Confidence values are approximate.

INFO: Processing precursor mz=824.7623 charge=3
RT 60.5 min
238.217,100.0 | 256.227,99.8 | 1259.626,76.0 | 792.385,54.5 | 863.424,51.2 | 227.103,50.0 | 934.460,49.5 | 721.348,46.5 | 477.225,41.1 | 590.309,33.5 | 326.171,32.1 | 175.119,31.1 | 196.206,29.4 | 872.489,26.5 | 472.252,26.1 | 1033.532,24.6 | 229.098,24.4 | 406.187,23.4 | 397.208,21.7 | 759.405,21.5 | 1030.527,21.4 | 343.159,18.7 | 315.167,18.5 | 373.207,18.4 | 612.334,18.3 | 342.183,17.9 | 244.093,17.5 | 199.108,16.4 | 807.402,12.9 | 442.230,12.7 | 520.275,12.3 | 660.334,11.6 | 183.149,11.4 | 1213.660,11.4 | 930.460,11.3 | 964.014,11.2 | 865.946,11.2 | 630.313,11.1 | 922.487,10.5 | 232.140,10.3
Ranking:
#1 AGDVVGIFLPMIPEVAAAMLAC[Carbamidomethyl]AR 99%
Modified residues: carbamidomethylation on C22 | Mass error: -3.6 ppm | Share of listed intensity explained: 63% | Source protein: Acetate--CoA ligase (acs, Q0RDF8) | Taxon: Frankia alni | Order not shown by the fragments: A1-D3, G6-I7, P10-I12, P13-E14, C22-A23
Interpreted peaks: [(175.119, "y1"), (199.108, "internal PE-CO"), (227.103, "internal PE"), (244.093, "b3"), (315.167, "a4"), (326.171, "internal PEV"), (342.183, "internal LPM"), (343.159, "b4"), (397.208, "internal PEVA"), (406.187, "y3"), (442.230, "b5"), (477.225, "y4"), (590.309, "y5"), (612.334, "b7"), (630.313, "y12(2+)"), (721.348, "y6"), (759.405, "b8"), (792.385, "y7"), (863.424, "y8"), (872.489, "b9"), (934.460, "y9"), (1033.532, "y10"), (1213.660, "b12"), (1259.626, "y12")]

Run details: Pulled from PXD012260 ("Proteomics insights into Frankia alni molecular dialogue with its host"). Taxonomy: Frankia alni ACN14a. Experimental condition: strain: ACN14a. Proteolysis: trypsin. Acquisition was done on Q Exactive.